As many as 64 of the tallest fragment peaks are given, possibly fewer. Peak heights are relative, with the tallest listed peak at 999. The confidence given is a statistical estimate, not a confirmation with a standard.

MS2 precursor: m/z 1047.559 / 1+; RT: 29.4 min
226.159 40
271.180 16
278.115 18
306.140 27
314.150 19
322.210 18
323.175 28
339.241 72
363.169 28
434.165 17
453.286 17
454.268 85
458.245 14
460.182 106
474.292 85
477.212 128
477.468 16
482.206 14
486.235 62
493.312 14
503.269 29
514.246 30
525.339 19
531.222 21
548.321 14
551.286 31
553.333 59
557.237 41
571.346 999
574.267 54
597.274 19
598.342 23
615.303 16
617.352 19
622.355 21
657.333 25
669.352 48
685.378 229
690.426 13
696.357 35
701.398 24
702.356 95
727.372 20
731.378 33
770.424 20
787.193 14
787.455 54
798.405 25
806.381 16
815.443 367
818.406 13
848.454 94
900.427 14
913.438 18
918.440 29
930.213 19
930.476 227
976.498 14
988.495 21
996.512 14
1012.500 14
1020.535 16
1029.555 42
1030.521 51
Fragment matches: 474.292 y4, 571.346 y5, 685.378 y6, 848.454 y7, 976.498 y8, 363.169 b3, 477.212 b4, 574.267 b5, 702.356 b6, 815.443 b7, 930.476 b8, 553.333 y5-18, 460.182 b4-17, 557.237 b5-17, 798.405 b7-17, 913.438 b8-17, 787.455 a7, 1029.555 precursor-18, 1030.521 precursor-17, 226.159 internal PK, 278.115 internal YN, 339.241 internal PKL, 453.286 internal NPKL, 454.268 internal PKLD, 503.269 internal YNPK
Peptide matches: {"AQYNPKLDV": "99%"}
Modified residues: none; Formula: C47H74N12O15; Calculated mass: 1046.5397 Da; Intensity explained: 78%; Bonds covered: 8 of 8

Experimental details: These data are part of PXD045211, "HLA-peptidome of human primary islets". Sample organism: Homo sapiens. Protease: none. Spectra from timsTOF SCP.